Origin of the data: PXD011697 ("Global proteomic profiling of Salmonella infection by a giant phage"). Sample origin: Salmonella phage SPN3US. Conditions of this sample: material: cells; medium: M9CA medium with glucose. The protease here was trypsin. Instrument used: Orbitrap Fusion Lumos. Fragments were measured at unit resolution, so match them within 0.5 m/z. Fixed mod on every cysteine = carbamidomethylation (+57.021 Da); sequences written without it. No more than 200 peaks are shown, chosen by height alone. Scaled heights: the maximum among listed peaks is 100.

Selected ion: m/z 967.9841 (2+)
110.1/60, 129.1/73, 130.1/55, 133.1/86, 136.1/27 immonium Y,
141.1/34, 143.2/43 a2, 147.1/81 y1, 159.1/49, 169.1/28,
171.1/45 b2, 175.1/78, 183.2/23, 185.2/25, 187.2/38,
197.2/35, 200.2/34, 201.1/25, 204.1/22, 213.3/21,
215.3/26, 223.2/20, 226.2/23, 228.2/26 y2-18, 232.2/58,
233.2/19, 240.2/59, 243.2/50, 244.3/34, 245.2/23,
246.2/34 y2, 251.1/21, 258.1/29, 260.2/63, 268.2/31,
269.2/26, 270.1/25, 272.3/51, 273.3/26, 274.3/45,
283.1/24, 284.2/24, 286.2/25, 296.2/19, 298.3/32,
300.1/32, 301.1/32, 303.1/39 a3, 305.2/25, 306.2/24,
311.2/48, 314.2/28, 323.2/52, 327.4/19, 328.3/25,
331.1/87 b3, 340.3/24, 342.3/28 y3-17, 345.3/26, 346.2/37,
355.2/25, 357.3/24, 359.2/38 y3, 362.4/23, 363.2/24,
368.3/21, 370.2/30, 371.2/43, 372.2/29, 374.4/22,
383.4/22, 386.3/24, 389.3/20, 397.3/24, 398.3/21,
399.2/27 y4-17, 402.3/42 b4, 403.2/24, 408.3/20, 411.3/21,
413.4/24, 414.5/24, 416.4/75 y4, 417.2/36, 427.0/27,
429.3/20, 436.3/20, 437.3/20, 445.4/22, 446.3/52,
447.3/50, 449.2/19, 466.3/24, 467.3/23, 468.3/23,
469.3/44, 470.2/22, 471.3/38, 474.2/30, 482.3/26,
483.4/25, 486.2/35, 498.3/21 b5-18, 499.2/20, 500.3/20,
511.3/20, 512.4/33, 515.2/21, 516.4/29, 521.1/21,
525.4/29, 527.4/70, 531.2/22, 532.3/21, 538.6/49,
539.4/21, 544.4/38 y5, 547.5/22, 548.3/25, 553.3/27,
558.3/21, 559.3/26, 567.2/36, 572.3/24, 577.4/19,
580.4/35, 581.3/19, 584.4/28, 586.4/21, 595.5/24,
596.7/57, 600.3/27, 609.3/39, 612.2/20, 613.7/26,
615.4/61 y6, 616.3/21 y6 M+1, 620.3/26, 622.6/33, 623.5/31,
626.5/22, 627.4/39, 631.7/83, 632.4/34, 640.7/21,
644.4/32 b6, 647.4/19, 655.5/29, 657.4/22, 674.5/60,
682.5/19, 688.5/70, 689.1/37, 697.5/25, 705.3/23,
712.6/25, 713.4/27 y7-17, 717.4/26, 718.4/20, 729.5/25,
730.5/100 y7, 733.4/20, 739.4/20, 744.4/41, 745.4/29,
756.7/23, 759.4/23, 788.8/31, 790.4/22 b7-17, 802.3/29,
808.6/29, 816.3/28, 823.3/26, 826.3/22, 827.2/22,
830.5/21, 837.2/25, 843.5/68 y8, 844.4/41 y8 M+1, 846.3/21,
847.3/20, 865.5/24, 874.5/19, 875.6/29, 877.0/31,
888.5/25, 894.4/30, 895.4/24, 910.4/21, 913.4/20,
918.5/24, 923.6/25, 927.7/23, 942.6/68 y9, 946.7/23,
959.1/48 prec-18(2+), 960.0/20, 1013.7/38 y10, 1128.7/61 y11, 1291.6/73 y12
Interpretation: AVCANQYDAVIDAQGLVK (confidence 0.99)
Mods: only the fixed ones; Elemental formula: C83H135N23O28S; Mass error: -1.6 ppm; Bond coverage: 15 of 17; Neutral mass: 1933.954 Da; Stretches of unproven order: A1-V2, N5-Q6